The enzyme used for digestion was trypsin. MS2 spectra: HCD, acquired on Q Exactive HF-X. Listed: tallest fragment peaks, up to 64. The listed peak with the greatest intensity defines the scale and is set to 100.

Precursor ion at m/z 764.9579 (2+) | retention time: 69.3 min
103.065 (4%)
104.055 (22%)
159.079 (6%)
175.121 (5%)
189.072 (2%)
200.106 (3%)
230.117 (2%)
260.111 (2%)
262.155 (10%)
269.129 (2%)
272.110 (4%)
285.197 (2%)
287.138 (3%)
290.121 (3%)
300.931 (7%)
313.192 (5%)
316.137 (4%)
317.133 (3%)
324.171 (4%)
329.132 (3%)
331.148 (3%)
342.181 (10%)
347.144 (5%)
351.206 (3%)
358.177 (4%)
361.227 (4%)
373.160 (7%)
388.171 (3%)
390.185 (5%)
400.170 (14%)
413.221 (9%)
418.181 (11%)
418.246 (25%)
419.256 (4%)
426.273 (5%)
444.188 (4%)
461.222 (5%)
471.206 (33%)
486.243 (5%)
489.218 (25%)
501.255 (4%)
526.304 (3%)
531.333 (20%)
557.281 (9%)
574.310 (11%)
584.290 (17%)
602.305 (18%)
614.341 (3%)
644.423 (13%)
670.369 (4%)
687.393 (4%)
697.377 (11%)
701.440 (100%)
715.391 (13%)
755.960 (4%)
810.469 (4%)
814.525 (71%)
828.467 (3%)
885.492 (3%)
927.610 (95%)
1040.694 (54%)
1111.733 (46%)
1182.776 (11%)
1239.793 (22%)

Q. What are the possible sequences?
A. TGMGAAILLGILGVSR [firm, 99%]

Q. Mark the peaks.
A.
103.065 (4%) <?>
104.055 (22%) <M immonium>
159.079 (6%) <b2>
175.121 (5%) <y1>
189.072 (2%) <GM internal>
200.106 (3%) <GAA internal>
230.117 (2%) <?>
260.111 (2%) <MGA internal>
262.155 (10%) <y2>
269.129 (2%) <?>
272.110 (4%) <b3-H2O>
285.197 (2%) <?>
287.138 (3%) <?>
290.121 (3%) <b3>
300.931 (7%) <?>
313.192 (5%) <GAAI internal>
316.137 (4%) <?>
317.133 (3%) <GMGA internal>
324.171 (4%) <?>
329.132 (3%) <b4-H2O>
331.148 (3%) <MGAA internal>
342.181 (10%) <?>
347.144 (5%) <b4>
351.206 (3%) <?>
358.177 (4%) <?>
361.227 (4%) <y3>
373.160 (7%) <?>
388.171 (3%) <?>
390.185 (5%) <a5>
400.170 (14%) <b5-H2O>
413.221 (9%) <?>
418.181 (11%) <b5>
418.246 (25%) <y4>
419.256 (4%) <?>
426.273 (5%) <?>
444.188 (4%) <?>
461.222 (5%) <a6>
471.206 (33%) <b6-H2O>
486.243 (5%) <?>
489.218 (25%) <b6>
501.255 (4%) <?>
526.304 (3%) <?>
531.333 (20%) <y5>
557.281 (9%) <?>
574.310 (11%) <a7>
584.290 (17%) <b7-H2O>
602.305 (18%) <b7>
614.341 (3%) <?>
644.423 (13%) <y6>
670.369 (4%) <?>
687.393 (4%) <a8>
697.377 (11%) <b8-H2O>
701.440 (100%) <y7>
715.391 (13%) <b8>
755.960 (4%) <p-H2O²⁺>
810.469 (4%) <b9-H2O>
814.525 (71%) <y8>
828.467 (3%) <?>
885.492 (3%) <b10>
927.610 (95%) <y9>
1040.694 (54%) <y10>
1111.733 (46%) <y11>
1182.776 (11%) <y12>
1239.793 (22%) <y13>